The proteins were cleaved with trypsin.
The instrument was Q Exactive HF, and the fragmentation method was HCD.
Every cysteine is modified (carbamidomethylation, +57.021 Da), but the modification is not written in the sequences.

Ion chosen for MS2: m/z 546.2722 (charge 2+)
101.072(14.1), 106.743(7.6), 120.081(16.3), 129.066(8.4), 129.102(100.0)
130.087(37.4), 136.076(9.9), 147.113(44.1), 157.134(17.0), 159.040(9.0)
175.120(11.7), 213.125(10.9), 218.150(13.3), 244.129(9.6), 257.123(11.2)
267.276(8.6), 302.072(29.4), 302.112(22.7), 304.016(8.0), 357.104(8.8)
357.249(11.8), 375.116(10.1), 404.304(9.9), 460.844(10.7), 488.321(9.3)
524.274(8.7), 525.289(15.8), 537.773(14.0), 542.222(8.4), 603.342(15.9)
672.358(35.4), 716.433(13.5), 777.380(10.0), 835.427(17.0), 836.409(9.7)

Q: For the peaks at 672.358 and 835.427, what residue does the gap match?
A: The two peaks differ by 163.069; this matches tyrosine (Y), residue mass 163.063.

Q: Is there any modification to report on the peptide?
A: None.

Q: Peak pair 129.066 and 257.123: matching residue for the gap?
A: gap=128.057; residue=glutamine (Q); residue mass=128.059

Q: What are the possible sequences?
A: AGQYFVNHR
ID confidence: 98%

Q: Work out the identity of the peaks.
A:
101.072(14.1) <a2>, 106.743(7.6) <unassigned>, 120.081(16.3) <F immonium>, 129.066(8.4) <b2>, 129.102(100.0) <unassigned>
130.087(37.4) <unassigned>, 136.076(9.9) <Y immonium>, 147.113(44.1) <unassigned>, 157.134(17.0) <unassigned>, 159.040(9.0) <unassigned>
175.120(11.7) <y1>, 213.125(10.9) <unassigned>, 218.150(13.3) <unassigned>, 244.129(9.6) <unassigned>, 257.123(11.2) <b3>
267.276(8.6) <unassigned>, 302.072(29.4) <unassigned>, 302.112(22.7) <unassigned>, 304.016(8.0) <unassigned>, 357.104(8.8) <unassigned>
357.249(11.8) <unassigned>, 375.116(10.1) <unassigned>, 404.304(9.9) <unassigned>, 460.844(10.7) <unassigned>, 488.321(9.3) <unassigned>
524.274(8.7) <unassigned>, 525.289(15.8) <y4>, 537.773(14.0) <unassigned>, 542.222(8.4) <unassigned>, 603.342(15.9) <unassigned>
672.358(35.4) <y5>, 716.433(13.5) <unassigned>, 777.380(10.0) <unassigned>, 835.427(17.0) <y6>, 836.409(9.7) <unassigned>

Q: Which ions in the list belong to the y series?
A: y1, y4, y5 and y6.

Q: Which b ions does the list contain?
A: b2 and b3.

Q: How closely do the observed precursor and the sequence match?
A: Calc. m/z 546.2727, error -0.9 ppm.